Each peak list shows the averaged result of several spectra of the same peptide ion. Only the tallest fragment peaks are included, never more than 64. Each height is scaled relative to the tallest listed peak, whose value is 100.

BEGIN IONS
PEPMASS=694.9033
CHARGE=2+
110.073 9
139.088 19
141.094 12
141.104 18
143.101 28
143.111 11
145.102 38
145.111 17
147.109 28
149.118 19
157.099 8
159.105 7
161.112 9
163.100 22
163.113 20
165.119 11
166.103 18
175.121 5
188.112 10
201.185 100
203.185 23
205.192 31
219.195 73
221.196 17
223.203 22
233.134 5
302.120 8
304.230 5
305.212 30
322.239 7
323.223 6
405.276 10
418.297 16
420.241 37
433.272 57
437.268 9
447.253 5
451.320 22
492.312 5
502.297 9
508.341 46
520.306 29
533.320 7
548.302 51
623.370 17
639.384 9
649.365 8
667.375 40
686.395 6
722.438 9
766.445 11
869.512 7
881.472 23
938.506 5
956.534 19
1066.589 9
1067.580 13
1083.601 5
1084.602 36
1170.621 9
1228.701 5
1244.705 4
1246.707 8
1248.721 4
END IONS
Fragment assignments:
mz,ion
451.32,y1
508.34,y2
623.37,y3
722.44,y4
869.51,y5
956.53,y6
433.27,b1
520.31,b2
667.38,b3
766.45,b4
881.47,b5
502.30,b2-18
649.37,b3-18
405.28,a1
492.31,a2
639.38,a3
686.40,p-17^2+
305.21,cleaved tag
Peptide call: (itraq8)-QSFVDGK(itraq8) [99%]
Molecular formula: C48[13C]14H101N15[15N]2O18
Theoretical neutral mass: 1387.7921 Da
Matched intensity: 30%
Bond coverage: 6 of 6
Protein match: Maltodextrin phosphorylase (malP, P00490)
Residues the ladder does not order: none

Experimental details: Organism of origin: Escherichia coli. MS2 fragmentation method: HCD.